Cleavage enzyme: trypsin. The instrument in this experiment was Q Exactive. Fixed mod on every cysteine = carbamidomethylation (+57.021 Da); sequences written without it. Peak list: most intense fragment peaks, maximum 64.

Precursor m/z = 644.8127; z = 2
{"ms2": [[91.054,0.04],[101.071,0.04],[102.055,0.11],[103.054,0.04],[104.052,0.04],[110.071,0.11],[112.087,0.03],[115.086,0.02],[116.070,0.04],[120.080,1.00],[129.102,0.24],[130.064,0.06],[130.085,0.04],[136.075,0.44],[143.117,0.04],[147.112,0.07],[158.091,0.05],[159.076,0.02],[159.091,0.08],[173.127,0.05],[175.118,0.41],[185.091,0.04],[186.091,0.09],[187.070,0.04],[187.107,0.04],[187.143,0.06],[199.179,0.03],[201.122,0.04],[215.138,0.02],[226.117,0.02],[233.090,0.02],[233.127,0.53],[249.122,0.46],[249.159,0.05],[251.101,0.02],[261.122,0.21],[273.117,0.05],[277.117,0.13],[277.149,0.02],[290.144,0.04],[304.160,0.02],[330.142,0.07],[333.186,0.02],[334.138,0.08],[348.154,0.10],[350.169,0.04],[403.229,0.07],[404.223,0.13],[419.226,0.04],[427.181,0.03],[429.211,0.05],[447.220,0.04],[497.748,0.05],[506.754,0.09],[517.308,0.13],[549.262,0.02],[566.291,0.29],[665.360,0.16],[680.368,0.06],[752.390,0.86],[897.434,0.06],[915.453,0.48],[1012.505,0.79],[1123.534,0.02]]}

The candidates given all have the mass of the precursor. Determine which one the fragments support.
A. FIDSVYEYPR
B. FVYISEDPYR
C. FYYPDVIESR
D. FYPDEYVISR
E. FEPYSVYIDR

Answer: E (FEPYSVYIDR).

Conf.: 0.99
Fragment ions:
ion	m/z
immonium E	102.055
immonium R-NH3	112.087
immonium F	120.080
immonium Y	136.075
y1-NH3	158.091
y1	175.118
int. SV	187.107
int. YS-H2O	233.090
int. PY-CO	233.127
a2	249.122
int. YS	251.101
int. PY	261.122
y2-NH3	273.117
b2	277.117
y2	290.144
int. PYS-H2O	330.142
y5++	333.186
int. PYS	348.154
int. YSV	350.169
y3	403.229
int. PYSV	447.220
y8-H2O++	497.748
y8++	506.754
y4-NH3	549.262
y4	566.291
y5	665.360
y6	752.390
y7-H2O	897.434
y7	915.453
y8	1012.505
y9-H2O	1123.534